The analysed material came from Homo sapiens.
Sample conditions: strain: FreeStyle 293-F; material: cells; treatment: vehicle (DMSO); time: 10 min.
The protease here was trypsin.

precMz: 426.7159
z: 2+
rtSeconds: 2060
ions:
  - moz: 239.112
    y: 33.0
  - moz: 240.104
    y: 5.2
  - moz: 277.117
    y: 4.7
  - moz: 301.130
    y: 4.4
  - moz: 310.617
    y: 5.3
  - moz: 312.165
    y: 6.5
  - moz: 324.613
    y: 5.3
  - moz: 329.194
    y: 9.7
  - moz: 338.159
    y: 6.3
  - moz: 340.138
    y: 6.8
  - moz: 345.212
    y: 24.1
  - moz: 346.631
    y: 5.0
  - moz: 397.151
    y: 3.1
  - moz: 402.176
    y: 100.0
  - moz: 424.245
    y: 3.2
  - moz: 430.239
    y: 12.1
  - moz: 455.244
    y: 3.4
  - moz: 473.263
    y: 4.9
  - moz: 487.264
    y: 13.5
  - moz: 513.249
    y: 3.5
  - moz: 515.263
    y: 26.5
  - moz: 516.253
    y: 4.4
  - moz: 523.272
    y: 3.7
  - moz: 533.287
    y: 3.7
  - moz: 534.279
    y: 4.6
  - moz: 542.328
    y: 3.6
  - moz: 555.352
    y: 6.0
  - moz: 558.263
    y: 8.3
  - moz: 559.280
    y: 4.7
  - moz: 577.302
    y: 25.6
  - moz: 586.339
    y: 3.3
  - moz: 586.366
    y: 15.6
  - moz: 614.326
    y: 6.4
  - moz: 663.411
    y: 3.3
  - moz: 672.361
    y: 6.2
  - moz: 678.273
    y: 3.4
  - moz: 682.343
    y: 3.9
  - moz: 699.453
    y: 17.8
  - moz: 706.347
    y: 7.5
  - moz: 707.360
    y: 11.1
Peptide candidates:
#1 THYIVGY, low
Precursor neutral mass: 851.417 Da
Peak identities: b3 402.176; b2 239.112; b4 515.263; a4 487.264; b5 614.326; a5 586.339